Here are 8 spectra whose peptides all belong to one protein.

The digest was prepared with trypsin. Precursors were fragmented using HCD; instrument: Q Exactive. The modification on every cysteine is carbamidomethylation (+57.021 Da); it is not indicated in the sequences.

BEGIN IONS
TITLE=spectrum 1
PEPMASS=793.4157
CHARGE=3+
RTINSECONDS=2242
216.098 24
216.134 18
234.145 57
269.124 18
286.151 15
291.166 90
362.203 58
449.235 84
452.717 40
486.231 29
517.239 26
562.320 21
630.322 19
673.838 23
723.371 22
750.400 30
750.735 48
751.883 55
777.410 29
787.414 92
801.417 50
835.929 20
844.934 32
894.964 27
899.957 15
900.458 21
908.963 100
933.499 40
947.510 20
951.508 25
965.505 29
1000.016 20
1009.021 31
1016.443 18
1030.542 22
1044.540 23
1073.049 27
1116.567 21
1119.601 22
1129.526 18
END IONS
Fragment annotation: internal SQ (216.10); y2-H2O (216.13); y2 (234.15); b2-NH3 (269.12); b2 (286.15); y3 (291.17); y4 (362.20); y5 (449.24); b7++ (452.72); b4 (486.23); b8++ (517.24); y6 (562.32); b10++ (630.32); b11++ (673.84); b12++ (723.37); y21+++ (750.40); y21+++ isotope (750.74); b13++ (751.88); y8 (777.41); prec-H2O+++ (787.41); b14++ (801.42); b15-H2O++ (835.93); b15++ (844.93); b16-H2O++ (899.96); b16-NH3++ (900.46); b16++ (908.96); y10 (933.50); b17++ (965.51); b18-H2O++ (1000.02); b18++ (1009.02); b8-NH3 (1016.44); b19++ (1044.54); b20++ (1073.05); b21++ (1116.57); y12 (1119.60); b9-NH3 (1129.53)
Putative IDs:
1) ERAEFRDELLSVGVSQISAGSK 99%

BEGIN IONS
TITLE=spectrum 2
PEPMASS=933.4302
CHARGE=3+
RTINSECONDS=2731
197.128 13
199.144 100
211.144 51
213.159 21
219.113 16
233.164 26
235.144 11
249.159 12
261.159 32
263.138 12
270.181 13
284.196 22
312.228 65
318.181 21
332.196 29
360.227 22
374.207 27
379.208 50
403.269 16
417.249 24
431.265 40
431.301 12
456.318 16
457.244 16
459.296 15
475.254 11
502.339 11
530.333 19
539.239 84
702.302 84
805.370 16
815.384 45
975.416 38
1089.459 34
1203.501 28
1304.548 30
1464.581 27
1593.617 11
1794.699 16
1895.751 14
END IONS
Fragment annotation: b2 (199.14); internal PL (211.14); internal VL (213.16); internal FA (219.11); internal LF-CO (233.16); internal LF (261.16); b3 (312.23); internal LFA (332.20); internal VLF (360.23); internal PLY (374.21); y3 (379.21); internal VLFA (431.27); a4 (431.30); b4 (459.30); internal PLYT (475.25); a5 (502.34); b5 (530.33); y4 (539.24); y5 (702.30); y6 (815.38); y7 (975.42); y8 (1089.46); y9 (1203.50); y10 (1304.55); y11 (1464.58); y12 (1593.62); y14 (1794.70); y15 (1895.75)
Putative IDs:
1) VVLFAPLYTSNECTNNCLYCGFR 99%

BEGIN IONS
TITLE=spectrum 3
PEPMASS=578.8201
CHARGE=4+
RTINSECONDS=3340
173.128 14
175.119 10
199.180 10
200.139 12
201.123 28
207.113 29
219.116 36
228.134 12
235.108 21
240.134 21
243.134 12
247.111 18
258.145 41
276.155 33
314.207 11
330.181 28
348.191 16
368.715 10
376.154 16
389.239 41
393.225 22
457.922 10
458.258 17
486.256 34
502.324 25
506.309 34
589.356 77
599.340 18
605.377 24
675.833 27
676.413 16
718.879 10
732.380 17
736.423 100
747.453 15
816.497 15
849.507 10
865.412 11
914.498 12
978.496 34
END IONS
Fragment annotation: internal SL-CO (173.13); internal SL (201.12); internal FS-CO (207.11); a2 (219.12); internal FS (235.11); internal LE (243.13); b2 (247.11); y2-H2O (258.15); y2 (276.16); internal SLL (314.21); internal IFS-H2O (330.18); internal IFS (348.19); y6++ (368.72); b3 (376.15); y3 (389.24); internal IKED (486.26); y4 (502.32); y5 (589.36); b11++ (675.83); b12++ (732.38); y6 (736.42); y7 (849.51); b7 (865.41); b8-CH4SO (914.50); b8 (978.50)
Putative IDs:
1) M(ox)VEKVDFIKEDLIFSLLEK 99%

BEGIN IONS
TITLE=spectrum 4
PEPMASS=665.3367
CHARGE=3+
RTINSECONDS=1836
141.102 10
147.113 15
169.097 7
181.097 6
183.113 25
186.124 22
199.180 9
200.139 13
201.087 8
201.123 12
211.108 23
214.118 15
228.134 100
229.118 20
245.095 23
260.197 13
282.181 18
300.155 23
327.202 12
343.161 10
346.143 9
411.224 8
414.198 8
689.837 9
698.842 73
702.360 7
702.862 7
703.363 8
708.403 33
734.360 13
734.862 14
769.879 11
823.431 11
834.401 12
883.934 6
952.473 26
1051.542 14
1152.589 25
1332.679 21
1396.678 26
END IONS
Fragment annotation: internal AP-CO (141.10); y1 (147.11); internal AP (169.10); internal TV-H2O (183.11); internal NV-CO (186.12); a2 (200.14); internal EA (201.09); internal TV (201.12); b2-NH3 (211.11); internal NV (214.12); b2 (228.13); internal VE (229.12); internal PM(ox) (245.10); y2 (260.20); internal VEA (300.16); b3 (327.20); internal NVE (343.16); internal PM(ox)T (346.14); internal NVEA (414.20); y11-H2O++ (689.84); y11++ (698.84); y12-CH4SO++ (702.36); y12-CH4SO++ isotope (702.86); y12-CH4SO++ 2nd isotope (703.36); y5 (708.40); y12++ (734.36); y12++ isotope (734.86); y13++ (769.88); y6 (823.43); y14++ (834.40); y15++ (883.93); y7 (952.47); y8 (1051.54); y9 (1152.59); y11-CH4SO (1332.68); y11 (1396.68)
Putative IDs:
1) INVEAAPM(ox)TVEDYRELK 99%

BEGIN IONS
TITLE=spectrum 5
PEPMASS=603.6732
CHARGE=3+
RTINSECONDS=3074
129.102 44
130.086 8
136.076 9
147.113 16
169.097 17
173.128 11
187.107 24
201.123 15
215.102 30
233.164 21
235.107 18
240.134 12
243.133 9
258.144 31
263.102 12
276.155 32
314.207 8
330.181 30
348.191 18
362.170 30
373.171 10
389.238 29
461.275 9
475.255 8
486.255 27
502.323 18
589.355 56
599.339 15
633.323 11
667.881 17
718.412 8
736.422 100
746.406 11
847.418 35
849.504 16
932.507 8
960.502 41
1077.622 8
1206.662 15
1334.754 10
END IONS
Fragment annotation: y1-H2O (129.10); y1-NH3 (130.09); y1 (147.11); internal SL-CO (173.13); a2 (187.11); internal SL (201.12); b2 (215.10); internal FS (235.11); internal LE (243.13); y2-H2O (258.14); internal DF (263.10); y2 (276.16); internal SLL (314.21); internal IFS-H2O (330.18); internal IFS (348.19); b3 (362.17); internal KED (373.17); y3 (389.24); internal LIFS (461.28); b4 (475.26); internal IKED (486.26); y4 (502.32); y5 (589.36); y11++ (667.88); y6-H2O (718.41); y6 (736.42); b7 (847.42); y7 (849.50); a8 (932.51); b8 (960.50); y9 (1077.62); y10 (1206.66); y11 (1334.75)
Putative IDs:
1) VDFIKEDLIFSLLEK 99%

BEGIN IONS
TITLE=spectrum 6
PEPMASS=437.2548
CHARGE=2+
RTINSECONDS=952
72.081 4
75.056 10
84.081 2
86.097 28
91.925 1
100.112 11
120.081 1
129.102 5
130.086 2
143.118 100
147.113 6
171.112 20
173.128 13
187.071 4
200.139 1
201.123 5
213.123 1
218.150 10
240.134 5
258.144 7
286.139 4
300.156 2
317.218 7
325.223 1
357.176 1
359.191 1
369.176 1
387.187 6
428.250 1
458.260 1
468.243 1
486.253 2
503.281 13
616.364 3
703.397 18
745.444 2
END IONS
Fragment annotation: imm V (72.08); imm K-NH3 (84.08); imm L/I (86.10); y1-H2O (129.10); y1-NH3 (130.09); a2 (143.12); y1 (147.11); b2 (171.11); internal GE (187.07); y2-H2O (200.14); y2-NH3 (201.12); y2 (218.15); b3-H2O (240.13); b3 (258.14); internal GEV (286.14); internal LGE (300.16); y3 (317.22); internal GEVA (357.18); internal SLGE (387.19); b5 (428.25); y5-NH3 (486.25); y5 (503.28); y6 (616.36); y7 (703.40)
Putative IDs:
1) GISLGEVAK 99%

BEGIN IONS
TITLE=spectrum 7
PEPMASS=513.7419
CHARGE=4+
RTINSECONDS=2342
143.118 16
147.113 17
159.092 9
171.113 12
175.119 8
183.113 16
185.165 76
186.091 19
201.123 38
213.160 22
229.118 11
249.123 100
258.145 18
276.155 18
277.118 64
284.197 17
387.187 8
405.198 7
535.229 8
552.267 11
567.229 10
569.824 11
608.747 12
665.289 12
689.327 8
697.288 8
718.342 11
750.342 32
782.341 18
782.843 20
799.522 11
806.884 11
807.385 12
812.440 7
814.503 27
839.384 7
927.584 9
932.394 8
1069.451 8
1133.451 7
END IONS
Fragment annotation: internal LG-CO (143.12); y1 (147.11); internal LG (171.11); internal VL-CO (185.17); internal EV-CO (201.12); internal VL (213.16); internal EV (229.12); a2 (249.12); y2-H2O (258.15); y2 (276.16); b2 (277.12); internal LGL (284.20); y3-H2O (387.19); y3 (405.20); y8-CH4SO++ (535.23); y4 (552.27); y8++ (567.23); y10-CH4SO++ (665.29); y5 (689.33); y10++ (697.29); y12-CH4SO++ (750.34); y12++ (782.34); y12++ isotope (782.84); y7-CH4SO (932.39); y8-CH4SO (1069.45); y8 (1133.45)
Putative IDs:
1) FEVLGLLM(ox)HCM(ox)HFEEK 99%

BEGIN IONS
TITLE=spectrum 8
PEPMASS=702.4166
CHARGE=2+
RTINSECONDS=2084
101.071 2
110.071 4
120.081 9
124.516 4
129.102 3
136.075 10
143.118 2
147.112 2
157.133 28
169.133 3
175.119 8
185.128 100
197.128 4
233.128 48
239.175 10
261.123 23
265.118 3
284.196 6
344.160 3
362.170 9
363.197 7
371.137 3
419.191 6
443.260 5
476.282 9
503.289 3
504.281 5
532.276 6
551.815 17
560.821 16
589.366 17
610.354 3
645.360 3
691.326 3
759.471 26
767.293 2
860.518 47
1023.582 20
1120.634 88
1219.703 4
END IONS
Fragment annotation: imm Y (136.08); a2 (157.13); internal VP-CO (169.13); y1 (175.12); b2 (185.13); internal VP (197.13); internal PY-CO (233.13); internal PY (261.12); internal YT (265.12); b3 (284.20); internal PYT-H2O (344.16); internal PYT (362.17); y3 (363.20); internal PYTG (419.19); y4 (476.28); y9-H2O++ (503.29); internal PYTGI (532.28); y10-H2O++ (551.82); y10++ (560.82); y5 (589.37); y11++ (610.35); b6 (645.36); y7 (759.47); y8 (860.52); y9 (1023.58); y10 (1120.63); y11 (1219.70)
Putative IDs:
1) IAVPYTGIILSTR 99%

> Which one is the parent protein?
Biotin and thiamin synthesis associated (Cthe_0654, A3DD60, Acetivibrio thermocellus).

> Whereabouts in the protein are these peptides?
MVEKVDFIKEDLIFSLLEK (1-19), VDFIKEDLIFSLLEK (5-19), GISLGEVAK (40-48), VVLFAPLYTSNECTNNCLYCGFR (77-99), INVEAAPMTVEDYRELK (162-178), FEVLGLLMHCMHFEEK (240-255), IAVPYTGIILSTR (297-309), ERAEFRDELLSVGVSQISAGSK (310-331).

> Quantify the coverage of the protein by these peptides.
They cover 119 of 458 residues (26%).